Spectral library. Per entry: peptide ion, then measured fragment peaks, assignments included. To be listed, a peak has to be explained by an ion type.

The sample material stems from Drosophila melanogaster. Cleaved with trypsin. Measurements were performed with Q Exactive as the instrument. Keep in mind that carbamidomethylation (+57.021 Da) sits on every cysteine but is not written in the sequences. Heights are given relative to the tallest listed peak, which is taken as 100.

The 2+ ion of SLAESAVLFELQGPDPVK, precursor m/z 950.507
120.079 13 F immonium
130.086 8 y(1)-NH3
147.113 17 y(1)
173.129 26 a(2)
197.129 8 PV internal
201.124 26 b(2)
272.160 25 b(3)
343.236 47 y(3)
470.226 9 b(5)-H2O
541.261 22 b(6)-H2O
559.269 13 b(6)
612.336 67 y(6)
640.322 14 b(7)-H2O
658.337 8 b(7)
723.366 16 y(7)-NH3
853.474 23 y(8)
982.512 35 y(9)
1129.591 96 y(10)
1242.663 100 y(11)
1341.729 36 y(12)
1412.775 18 y(13)
Reliability: 99%

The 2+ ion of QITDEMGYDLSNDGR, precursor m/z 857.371
214.155 51 a(2)
217.082 15 TD internal
224.138 6 b(2)-H2O
225.123 7 b(2)-NH3
232.141 31 y(2)
242.149 11 b(2)
245.077 7 DE internal
326.170 6 b(3)-NH3
328.113 5 TDE-H2O internal
343.197 4 b(3)
346.123 17 TDE internal
440.213 8 b(4)-H2O
441.198 14 b(4)-NH3
548.241 17 y(5)
569.257 4 b(5)-H2O
570.241 17 b(5)-NH3
661.326 39 y(6)
776.347 20 y(7)
848.869 4 precursor-NH3²⁺
939.408 24 y(8)
996.432 100 y(9)
1127.461 39 y(10)
1256.508 10 y(11)
1371.534 13 y(12)
1472.581 51 y(13)
Reliability: 99%